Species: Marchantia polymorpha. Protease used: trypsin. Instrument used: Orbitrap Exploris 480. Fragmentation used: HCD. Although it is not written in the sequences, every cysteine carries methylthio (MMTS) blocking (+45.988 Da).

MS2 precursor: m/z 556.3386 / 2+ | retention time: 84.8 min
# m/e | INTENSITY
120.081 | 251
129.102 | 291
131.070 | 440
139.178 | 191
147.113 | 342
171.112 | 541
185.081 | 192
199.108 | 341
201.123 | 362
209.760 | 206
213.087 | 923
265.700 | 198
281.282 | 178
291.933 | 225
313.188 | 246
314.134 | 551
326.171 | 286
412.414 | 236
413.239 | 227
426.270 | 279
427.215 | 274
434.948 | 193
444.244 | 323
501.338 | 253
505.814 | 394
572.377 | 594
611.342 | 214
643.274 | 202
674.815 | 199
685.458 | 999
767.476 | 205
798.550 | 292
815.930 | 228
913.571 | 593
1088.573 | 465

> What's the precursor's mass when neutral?
Using (m/z − 1.00728) × 2, the mass is 1110.663 Da.

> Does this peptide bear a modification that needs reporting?
None.

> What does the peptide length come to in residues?
Residue count: 10.

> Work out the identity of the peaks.
y(6) 685.458
internal PD 213.087
y(5) 572.377
y(8) 913.571
b(3) 314.134
a(2) 171.112
y(9)^2+ 505.814
y(1) 147.113
b(2) 199.108
y(7) 798.550
y(1)-18 129.102
internal PDI 326.171
internal IALQ 426.270
b(4) 427.215
y(4) 501.338
internal ALQ 313.188
internal DIIA 413.239
b(6) 611.342

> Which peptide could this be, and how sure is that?
#1 TPDIIALQIK (0.99)

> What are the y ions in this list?
y1, y4, y5, y6, y7, y8 and y9.